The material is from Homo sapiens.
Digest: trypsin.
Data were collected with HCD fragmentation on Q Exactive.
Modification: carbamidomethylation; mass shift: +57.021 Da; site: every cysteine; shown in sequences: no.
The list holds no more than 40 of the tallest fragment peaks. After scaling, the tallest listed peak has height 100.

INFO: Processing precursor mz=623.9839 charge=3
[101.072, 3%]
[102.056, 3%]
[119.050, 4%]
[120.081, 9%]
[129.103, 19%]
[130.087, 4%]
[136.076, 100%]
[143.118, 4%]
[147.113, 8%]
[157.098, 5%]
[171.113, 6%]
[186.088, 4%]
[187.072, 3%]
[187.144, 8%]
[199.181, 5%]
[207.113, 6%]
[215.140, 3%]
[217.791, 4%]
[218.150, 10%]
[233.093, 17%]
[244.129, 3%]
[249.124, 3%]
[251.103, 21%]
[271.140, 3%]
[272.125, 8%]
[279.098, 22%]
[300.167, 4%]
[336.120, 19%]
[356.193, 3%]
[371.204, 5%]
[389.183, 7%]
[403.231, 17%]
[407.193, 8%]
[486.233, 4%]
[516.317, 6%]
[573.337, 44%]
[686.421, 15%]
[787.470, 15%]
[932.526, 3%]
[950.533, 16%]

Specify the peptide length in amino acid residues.
17 residues.

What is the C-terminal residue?
Lysine, written K.

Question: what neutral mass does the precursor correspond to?
The neutral mass is 1868.930 Da, from (m/z − 1.00728) × 3.

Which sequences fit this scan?
  YDGVDAGK[+114.0429]YTIGLGQAK: 99%

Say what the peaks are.
| m/z | ion |
|---|---|
| 136.076 | imm(Y) |
| 573.337 | y6 |
| 279.098 | b2 |
| 251.103 | a2 |
| 336.120 | b3 |
| 129.103 | y1-H2O |
| 403.231 | y4 |
| 950.533 | y9 |
| 686.421 | y7 |
| 787.470 | y8 |
| 218.150 | y2 |
| 272.125 | internal-DGV |
| 147.113 | y1 |
| 187.144 | internal-TI-CO |
| 516.317 | y5 |
| 171.113 | internal-IG |
| 157.098 | internal-GV |
| 371.204 | internal-AGK[+114.0429] |
| 186.088 | internal-GQ |
| 300.167 | internal-GK[+114.0429] |
| 143.118 | internal-IG-CO |
| 130.087 | y1-NH3 |
| 486.233 | internal-DAGK[+114.0429] |
| 356.193 | internal-GLGQ |
| 215.140 | internal-TI |
| 187.072 | internal-DA |
| 932.526 | y9-H2O |
| 101.072 | imm(Q) |

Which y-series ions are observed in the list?
y1, y2, y4, y5, y6, y7, y8 and y9.

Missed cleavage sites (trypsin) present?
None present.

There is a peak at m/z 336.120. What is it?
That peak, m/z 336.120, is b3: the first 3 residues (YDG), charge 1+.